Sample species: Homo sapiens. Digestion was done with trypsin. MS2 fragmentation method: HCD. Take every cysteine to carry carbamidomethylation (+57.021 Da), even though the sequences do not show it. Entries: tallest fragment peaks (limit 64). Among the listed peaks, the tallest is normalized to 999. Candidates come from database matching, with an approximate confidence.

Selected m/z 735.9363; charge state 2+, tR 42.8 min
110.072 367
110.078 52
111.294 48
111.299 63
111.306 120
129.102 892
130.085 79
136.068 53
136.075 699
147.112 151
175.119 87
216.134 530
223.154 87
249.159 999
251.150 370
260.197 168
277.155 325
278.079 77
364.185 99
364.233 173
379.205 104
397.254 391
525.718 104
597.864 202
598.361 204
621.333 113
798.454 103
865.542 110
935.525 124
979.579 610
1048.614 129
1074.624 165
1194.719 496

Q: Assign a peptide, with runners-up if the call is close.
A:
#1 YISKNELLLHLK (prob. 99%)

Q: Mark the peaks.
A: [(110.072, "immonium H"), (129.102, "y_1-H2O"), (130.085, "y_1-NH3"), (136.075, "immonium Y"), (147.112, "y_1"), (216.134, "SK internal"), (223.154, "LH-CO internal"), (249.159, "a_2"), (251.150, "LH internal"), (260.197, "y_2"), (277.155, "b_2"), (364.185, "b_3"), (364.233, "LLH internal"), (397.254, "y_3"), (597.864, "y_10^2+"), (598.361, "y_10^2+ isotope"), (865.542, "y_7"), (979.579, "y_8"), (1074.624, "b_9"), (1194.719, "y_10")]

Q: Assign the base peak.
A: The ion a_2 gives the peak at m/z 249.159; it corresponds to the first 2 residues (YI), charge 1+, minus CO.